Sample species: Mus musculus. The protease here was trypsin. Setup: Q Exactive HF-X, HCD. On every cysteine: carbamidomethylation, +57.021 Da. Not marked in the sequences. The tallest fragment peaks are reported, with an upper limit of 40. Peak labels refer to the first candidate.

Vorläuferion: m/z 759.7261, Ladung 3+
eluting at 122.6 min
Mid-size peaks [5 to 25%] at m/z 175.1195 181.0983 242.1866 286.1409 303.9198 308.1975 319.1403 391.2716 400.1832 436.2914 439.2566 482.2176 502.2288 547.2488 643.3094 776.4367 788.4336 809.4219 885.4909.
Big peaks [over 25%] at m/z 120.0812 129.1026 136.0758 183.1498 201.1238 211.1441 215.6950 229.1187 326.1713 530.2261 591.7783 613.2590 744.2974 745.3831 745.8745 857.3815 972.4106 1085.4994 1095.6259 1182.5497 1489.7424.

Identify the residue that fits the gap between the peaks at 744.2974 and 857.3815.
Gap: 113.0841 | Match: leucine or isoleucine (L/I) | Residue mass: 113.0841

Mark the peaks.
175.1195 → y1 +R
482.2176 → y3 +CF
613.2590 → y4 +M
744.2974 → y5 +M
857.3815 → y6 +L
972.4106 → y7 +D
1085.4994 → y8 +L
1182.5497 → y9 +P
591.7783 → y9++
1489.7424 → y12 +PPI
809.4219 → y13++ +K
229.1187 → b2 +LD
286.1409 → b3 +G
400.1832 → b4 +N
547.2488 → b5 +F
788.4336 → b7 +LK
885.4909 → b8 +P
1095.6259 → b10 +PI
530.2261 → b5-NH3
643.3094 → b6-NH3
201.1238 → a2
183.1498 → int(PI-CO)
211.1441 → int(PI)
242.1866 → int(LK)
308.1975 → int(PPI)
319.1403 → int(GNF)
326.1713 → int(PLD)
436.2914 → int(LKPP)
439.2566 → int(IPLD)
120.0812 → Imm-F

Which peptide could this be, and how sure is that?
LDGNFLKPPIPLDLMMCFR
P(correct): 99%
Lower-ranked matches: none